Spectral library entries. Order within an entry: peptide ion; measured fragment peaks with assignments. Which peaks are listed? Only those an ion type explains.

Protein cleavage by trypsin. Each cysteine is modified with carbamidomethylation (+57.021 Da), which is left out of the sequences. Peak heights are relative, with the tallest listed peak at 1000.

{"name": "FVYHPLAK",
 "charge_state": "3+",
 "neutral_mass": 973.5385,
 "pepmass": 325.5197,
 "productMz": [70.07, 72.08, 84.08, 86.10, 110.07, 120.08, 129.10, 130.09, 136.08, 147.11, 183.15, 200.14, 201.12, 211.14, 214.65, 218.15, 219.15, 235.12, 247.14, 273.13, 282.18, 283.18, 301.13, 331.23, 364.71, 400.20, 428.29, 565.35],
 "i": [76, 167, 136, 95, 245, 1000, 121, 89, 181, 95, 58, 22, 31, 54, 47, 112, 192, 33, 19, 56, 46, 61, 181, 49, 42, 35, 242, 37],
 "ion": ["imm. P", "imm. V", "imm. K-NH3", "imm. L/I", "imm. H", "imm. F", "y1-H2O", "y1-NH3", "imm. Y", "y1", "internal-PL-CO", "y2-H2O", "y2-NH3", "internal-PL", "y4 2+", "y2", "a2", "internal-HP", "b2", "internal-YH-CO", "internal-PLA", "y5 2+", "internal-YH", "y3", "y6 2+", "internal-VYH", "y4", "y5"]}
Certainty: 99%